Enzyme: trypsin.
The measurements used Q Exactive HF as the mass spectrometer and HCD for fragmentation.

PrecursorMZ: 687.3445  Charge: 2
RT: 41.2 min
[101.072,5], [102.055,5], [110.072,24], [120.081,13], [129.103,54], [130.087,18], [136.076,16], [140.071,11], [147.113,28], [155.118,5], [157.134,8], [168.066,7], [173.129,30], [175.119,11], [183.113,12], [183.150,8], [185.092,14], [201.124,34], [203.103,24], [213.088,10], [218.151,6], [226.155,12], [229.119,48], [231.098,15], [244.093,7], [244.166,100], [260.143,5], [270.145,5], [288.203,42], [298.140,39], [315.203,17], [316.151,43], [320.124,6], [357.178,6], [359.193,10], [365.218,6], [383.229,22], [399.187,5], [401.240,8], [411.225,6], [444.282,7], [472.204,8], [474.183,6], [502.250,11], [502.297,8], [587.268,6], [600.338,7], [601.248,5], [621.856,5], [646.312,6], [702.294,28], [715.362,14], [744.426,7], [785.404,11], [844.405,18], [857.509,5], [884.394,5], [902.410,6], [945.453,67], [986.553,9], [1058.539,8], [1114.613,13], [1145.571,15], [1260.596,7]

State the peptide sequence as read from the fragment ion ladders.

The precursor appears at m/z 687.3445 with charge 2+; its neutral mass is 1372.674 Da.

y ions read from the C-terminal end; the starting point is water plus a proton (19.018):
y1 147.113: +128.095 = K
y2 244.166: +97.053 = P
y3 359.193: +115.027 = D
y5 600.338: +241.145 = a gap that may be L/I + Q (this step gives no order)
y6 715.362: +115.024 = D
y7 844.405: +129.043 = E
y8 945.453: +101.048 = T
y9 1058.539: +113.086 = L/I
y10 1145.571: +87.032 = S
y11 1260.596: +115.025 = D
Delta mass, final y ion to intact peptide (MH+): 113.09 = L/I

b ladder (N-terminus first), start = proton (1.007):
b2 229.119: +228.112 = a gap that may be D + L/I, or E + V, or M + P (this step gives no order)
b3 316.151: +87.032 = S
b 902.410: +586.259 = a gap of unknown composition

The complement of y 600.338 lies 128.06 from b 902.410: Q
The complement of y 359.193 lies 113.09 from b 902.410: L/I

Sequence matched: LDSITEDQLDPK (theoretical mass 1372.672 Da). The mass differences alone cannot distinguish L from I.

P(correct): 0.99
Marked peaks: {"244.166": "y2+", "945.453": "y8+", "129.103": "y1-H2O+", "229.119": "b2+", "316.151": "b3+", "298.140": "b3-H2O+", "201.124": "a2+", "147.113": "y1+", "203.103": "internal-TE-CO", "130.087": "y1-NH3+", "844.405": "y7+", "231.098": "internal-TE", "1145.571": "y10+", "715.362": "y6+", "185.092": "internal-DP-CO", "226.155": "y2-H2O+", "359.193": "y3+", "213.088": "internal-DP", "472.204": "internal-DQLD", "1058.539": "y9+", "600.338": "y5+", "1260.596": "y11+", "244.093": "internal-DQ", "474.183": "internal-TEDQ", "902.410": "b8+", "357.178": "internal-DQL", "411.225": "b4-H2O+", "101.072": "Imm-Q", "102.055": "Imm-E", "884.394": "b8-H2O+"}